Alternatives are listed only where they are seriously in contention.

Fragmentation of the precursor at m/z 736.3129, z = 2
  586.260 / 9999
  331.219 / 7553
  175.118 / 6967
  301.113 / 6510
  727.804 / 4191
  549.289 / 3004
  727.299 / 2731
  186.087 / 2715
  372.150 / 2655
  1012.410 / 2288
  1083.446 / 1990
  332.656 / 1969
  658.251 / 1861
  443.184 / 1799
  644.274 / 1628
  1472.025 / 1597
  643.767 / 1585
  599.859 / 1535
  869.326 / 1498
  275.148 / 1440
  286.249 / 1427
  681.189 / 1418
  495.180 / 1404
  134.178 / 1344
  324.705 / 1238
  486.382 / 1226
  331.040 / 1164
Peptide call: ANDAASYDDW[Dioxidation]RR - highly likely
Theoretical neutral mass: 1470.6124 Da; Precursor mass error: -0.8 ppm; Explained intensity: 74%; Bond coverage: 7 of 11; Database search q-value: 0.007; Observed mass: 1470.611 Da; Stretches of unproven order: A1-N2, S6-D9
What each peak is:
586.26	y9^2+
331.22	y2
175.12	y1
301.11	b3
727.80	precursor-NH3^2+
549.29	y3
727.30	precursor-H2O^2+
186.09	b2
372.15	b4
1012.41	y7-NH3
1083.45	y8-NH3
443.18	b5
644.27	y10^2+ M+1
643.77	y10^2+

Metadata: The proteins had been digested by trypsin. The peptide ions were fragmented by HCD; the mass spectrometer was Q Exactive.